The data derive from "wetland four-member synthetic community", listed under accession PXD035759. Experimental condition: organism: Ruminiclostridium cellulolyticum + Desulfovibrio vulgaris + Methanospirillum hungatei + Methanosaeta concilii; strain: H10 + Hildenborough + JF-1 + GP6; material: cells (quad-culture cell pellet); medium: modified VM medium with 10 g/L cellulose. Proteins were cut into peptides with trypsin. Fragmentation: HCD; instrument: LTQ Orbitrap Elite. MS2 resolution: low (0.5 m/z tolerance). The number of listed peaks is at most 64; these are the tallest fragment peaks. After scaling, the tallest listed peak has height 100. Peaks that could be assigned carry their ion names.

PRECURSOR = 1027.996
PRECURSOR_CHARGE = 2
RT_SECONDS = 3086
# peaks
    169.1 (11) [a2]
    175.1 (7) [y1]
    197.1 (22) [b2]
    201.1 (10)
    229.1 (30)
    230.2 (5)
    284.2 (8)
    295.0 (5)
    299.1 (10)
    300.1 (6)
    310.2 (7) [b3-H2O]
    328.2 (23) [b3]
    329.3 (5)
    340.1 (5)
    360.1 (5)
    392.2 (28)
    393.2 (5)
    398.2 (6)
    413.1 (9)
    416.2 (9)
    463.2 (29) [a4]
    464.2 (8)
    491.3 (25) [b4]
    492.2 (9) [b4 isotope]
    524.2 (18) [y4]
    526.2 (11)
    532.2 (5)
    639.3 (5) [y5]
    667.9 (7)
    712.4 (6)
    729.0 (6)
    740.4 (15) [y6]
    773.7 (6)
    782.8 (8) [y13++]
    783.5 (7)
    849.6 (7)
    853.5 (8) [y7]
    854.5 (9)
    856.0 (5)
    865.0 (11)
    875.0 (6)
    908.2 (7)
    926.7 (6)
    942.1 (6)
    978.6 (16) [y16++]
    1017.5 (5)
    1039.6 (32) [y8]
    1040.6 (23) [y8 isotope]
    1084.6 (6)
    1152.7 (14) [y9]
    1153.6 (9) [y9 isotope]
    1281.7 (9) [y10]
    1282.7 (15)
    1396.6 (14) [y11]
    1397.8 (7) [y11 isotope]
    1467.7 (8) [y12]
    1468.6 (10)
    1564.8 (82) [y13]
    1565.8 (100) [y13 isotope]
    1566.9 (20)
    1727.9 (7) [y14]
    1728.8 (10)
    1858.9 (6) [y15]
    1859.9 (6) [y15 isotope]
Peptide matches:
1) VPMYPADEIWITDTTFR - 99%
Elemental formula: C95H139N21O28S; Monoisotopic mass: 2053.9819 Da; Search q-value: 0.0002; Protein: Pyruvate carboxyltransferase (Ccel_2177, B8I486); Position in protein: 48-64; Organism: Ruminiclostridium cellulolyticum